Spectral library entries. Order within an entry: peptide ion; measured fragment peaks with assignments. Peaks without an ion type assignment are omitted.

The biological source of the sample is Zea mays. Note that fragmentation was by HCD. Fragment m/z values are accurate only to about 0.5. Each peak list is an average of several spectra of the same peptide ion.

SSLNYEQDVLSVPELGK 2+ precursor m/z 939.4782
175.2 | 7 b2; 204.2 | 9 y2; 270.2 | 8 b3-H2O; 317.3 | 18 y3; 385.3 | 3 b4-NH3; 402.3 | 7 b4;
446.3 | 4 y4; 525.4 | 8 y5-H2O; 543.4 | 100 y5; 544.4 | 16 y5 M+1; 547.3 | 3 b5-H2O; 548.3 | 4 b5-NH3;
565.3 | 7 b5; 642.5 | 13 y6; 643.5 | 6 y6 M+1; 729.5 | 16 y7; 730.5 | 5 y7 M+1; 805.4 | 4 b7-NH3;
842.6 | 17 y8; 843.6 | 5 y8 M+1; 937.4 | 3 b8; 941.7 | 8 y9; 942.6 | 3 y9 M+1; 1056.7 | 10 y10;
1057.7 | 4 y10 M+1; 1184.7 | 10 y11; 1185.7 | 5 y11 M+1; 1313.8 | 9 y12; 1314.8 | 6 y12 M+1; 1476.9 | 5 y13
Reliability: high